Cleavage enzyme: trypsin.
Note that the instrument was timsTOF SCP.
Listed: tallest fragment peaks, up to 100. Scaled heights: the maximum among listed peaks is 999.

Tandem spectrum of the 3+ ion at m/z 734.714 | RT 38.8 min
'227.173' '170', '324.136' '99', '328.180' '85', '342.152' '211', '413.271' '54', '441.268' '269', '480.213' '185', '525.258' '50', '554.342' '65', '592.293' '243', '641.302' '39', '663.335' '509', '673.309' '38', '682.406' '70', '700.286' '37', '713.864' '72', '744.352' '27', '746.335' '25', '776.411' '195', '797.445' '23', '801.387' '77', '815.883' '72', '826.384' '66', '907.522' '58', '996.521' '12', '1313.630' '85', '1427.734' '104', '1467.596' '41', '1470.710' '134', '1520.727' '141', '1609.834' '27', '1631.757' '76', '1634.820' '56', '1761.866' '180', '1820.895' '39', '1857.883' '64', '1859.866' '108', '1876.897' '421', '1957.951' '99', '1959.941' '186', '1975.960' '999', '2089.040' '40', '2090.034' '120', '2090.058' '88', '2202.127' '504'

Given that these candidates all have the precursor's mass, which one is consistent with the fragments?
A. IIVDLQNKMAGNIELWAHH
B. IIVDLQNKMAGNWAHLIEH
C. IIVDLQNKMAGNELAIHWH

C: IIVDLQNKMAGNELAIHWH. Matching b and y ions: 9 for A, 8 for B and 13 for C.

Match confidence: near certain, 99%
Ion assignments:
  227.173 b2
  342.152 y2
  413.271 a4
  441.268 b4
  592.293 y4
  663.335 y5
  682.406 b6
  713.864 b13++
  776.411 y6
  815.883 y14-H2O++
  907.522 b8-NH3
  1520.727 y13
  1631.757 y14-NH3
  1761.866 y15
  1859.866 y16-NH3
  1876.897 y16
  1957.951 y17-H2O
  1975.960 y17
  2089.040 y18
  2090.058 y18 13C
  2202.127 parent